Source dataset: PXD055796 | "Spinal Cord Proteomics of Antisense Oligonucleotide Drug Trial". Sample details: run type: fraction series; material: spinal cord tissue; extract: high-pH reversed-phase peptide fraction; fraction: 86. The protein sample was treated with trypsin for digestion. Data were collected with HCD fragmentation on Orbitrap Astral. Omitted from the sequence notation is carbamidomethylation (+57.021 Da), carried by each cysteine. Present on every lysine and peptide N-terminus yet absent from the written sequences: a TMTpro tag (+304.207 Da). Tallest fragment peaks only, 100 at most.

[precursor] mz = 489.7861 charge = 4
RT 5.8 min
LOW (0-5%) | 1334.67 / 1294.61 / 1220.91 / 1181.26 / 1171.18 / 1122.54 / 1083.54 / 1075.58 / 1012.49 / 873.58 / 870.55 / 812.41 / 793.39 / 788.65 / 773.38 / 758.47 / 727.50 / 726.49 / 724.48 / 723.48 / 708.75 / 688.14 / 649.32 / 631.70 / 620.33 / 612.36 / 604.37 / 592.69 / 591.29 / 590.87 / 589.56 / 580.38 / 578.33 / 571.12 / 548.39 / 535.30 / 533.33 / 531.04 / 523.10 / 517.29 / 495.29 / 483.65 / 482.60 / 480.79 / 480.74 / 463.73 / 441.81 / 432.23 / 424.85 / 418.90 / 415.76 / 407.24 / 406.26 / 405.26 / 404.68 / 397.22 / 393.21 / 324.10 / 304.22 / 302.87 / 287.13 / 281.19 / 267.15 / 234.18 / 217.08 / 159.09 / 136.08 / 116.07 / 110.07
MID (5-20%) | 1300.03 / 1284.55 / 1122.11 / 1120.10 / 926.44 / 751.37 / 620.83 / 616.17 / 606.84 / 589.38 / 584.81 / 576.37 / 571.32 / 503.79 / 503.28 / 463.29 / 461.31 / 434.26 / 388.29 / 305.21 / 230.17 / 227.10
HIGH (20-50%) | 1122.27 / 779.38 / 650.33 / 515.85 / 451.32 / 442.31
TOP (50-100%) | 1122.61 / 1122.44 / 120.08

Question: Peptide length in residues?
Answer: 8 residues in total.

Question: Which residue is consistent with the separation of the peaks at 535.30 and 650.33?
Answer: The distance between the peaks is 115.03, which fits the residue mass of aspartate (D), 115.03.

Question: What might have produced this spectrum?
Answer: ETDEFFKK
Match confidence: 0.99
Other candidates: none found

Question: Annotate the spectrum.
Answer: 120.08 [F immonium] | 779.38 [b4] | 650.33 [b3] | 515.85 [y3^2] | 451.32 [y1] | 442.31 [y2^2] | 305.21 [intact tag] | 589.38 [y4^2] | 926.44 [b5] | 434.26 [b1] | 751.37 [a4] | 406.26 [a1] | 535.30 [b2] | 517.29 [b2-H2O]

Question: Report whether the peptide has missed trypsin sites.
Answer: It contains 1, located after K7.